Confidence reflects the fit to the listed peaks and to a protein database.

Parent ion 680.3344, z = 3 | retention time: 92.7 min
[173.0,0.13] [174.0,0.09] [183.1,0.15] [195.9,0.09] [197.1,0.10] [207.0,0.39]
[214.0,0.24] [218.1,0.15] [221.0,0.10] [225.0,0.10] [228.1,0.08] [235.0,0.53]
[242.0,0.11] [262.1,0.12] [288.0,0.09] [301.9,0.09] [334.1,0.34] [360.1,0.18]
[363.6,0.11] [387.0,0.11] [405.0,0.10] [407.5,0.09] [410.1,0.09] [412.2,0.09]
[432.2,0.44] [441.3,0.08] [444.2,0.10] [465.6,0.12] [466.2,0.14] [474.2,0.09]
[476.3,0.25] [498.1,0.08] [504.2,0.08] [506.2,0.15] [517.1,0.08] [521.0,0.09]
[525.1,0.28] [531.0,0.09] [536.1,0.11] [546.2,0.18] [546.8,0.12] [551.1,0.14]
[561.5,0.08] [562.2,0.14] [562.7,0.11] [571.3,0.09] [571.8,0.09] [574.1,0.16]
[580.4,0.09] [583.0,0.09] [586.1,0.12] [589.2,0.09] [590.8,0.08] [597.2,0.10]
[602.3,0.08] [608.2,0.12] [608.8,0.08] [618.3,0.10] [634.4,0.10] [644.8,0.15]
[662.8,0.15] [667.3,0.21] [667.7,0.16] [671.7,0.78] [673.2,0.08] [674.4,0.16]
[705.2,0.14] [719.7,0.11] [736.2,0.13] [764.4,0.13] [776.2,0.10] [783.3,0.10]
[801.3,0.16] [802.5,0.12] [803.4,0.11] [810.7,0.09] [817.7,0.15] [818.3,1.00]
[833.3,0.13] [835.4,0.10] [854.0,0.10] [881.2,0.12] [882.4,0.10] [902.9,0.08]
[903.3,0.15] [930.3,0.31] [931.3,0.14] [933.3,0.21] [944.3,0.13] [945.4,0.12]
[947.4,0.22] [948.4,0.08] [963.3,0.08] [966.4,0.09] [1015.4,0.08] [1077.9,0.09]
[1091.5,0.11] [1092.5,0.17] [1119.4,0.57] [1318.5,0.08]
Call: AYVAAVKDGSFPAAEHTFSA [0.99]
Elemental formula: C93H135N23O29 | Theoretical neutral mass: 2037.9796 Da | Cleavages seen: 8 of 19 | Protein: 3-methyl-2-oxobutanoate hydroxymethyltransferase (panB, Q0K762) | Residues: 254-273 | Organism: Cupriavidus necator | Neutral mass: 2037.981 Da
Explained peaks: a2 (207.0); b2 (235.0); b3 (334.1); b4 (405.0); b5 (476.3); y5 (562.2); b8-NH3 (801.3); y16²⁺ (817.7); b8 (818.3); y8 (833.3); y18²⁺ (902.9); y9 (930.3); y9 isotope (931.3); b11-H2O (1091.5)

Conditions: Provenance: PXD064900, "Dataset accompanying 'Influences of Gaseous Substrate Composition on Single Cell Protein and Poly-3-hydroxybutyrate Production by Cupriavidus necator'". Sample source (organism): Cupriavidus necator H16. Cleaved with trypsin. Instrument for these spectra: Orbitrap Fusion Lumos. The fragment scans are low resolution (about ±0.5 m/z).